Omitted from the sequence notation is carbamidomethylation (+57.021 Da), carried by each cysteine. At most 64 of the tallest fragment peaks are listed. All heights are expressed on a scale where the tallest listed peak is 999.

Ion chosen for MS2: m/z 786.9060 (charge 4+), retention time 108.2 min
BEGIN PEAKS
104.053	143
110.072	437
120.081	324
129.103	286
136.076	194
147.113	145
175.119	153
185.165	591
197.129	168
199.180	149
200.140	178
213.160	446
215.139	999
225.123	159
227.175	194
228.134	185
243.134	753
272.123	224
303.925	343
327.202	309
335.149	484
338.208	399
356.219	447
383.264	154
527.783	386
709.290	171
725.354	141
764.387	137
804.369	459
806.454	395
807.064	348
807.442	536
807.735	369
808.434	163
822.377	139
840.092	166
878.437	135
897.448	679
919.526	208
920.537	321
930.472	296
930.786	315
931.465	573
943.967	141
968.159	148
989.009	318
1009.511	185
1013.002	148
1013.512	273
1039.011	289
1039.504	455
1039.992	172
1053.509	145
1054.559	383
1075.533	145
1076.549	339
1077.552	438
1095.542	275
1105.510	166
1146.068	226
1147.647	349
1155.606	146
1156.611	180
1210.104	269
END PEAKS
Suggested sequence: EILVGDVGATITDPFKHFVGMLPEKDCR
How sure: fairly confident, 90%
Could also be: none close
Precursor mass error: +5.2 ppm
Bond coverage: 13 of 27
Species: Mus musculus
Annotated peaks: y1 (175.119); y2 (335.149); y6 (804.369); y9 (1105.510); y17 2+ (1039.011); y18 2+ (1095.542); y19 2+ (1146.068); y19 3+ (764.387); y21 2+ (1210.104); y21 3+ (807.064); y22 3+ (840.092); y23 3+ (878.437); y24 3+ (897.448); y25 3+ (930.472); y26 3+ (968.159); b2 (243.134); b3 (356.219); b2-H2O (225.123); b3-H2O (338.208); a2 (215.139); internal LV-CO (185.165); internal IL-CO (199.180); internal LV (213.160); internal IL (227.175); internal VGA (228.134); internal VGD (272.123); internal ILVG (383.264); immonium M (104.053); immonium H (110.072); immonium F (120.081); y17 2+ isotope (1039.504)

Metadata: Organism of origin: Mus musculus. Sample conditions: genotype: wild type; health: healthy. The proteins underwent trypsin digestion. Instrument and fragmentation method: Q Exactive HF-X, HCD.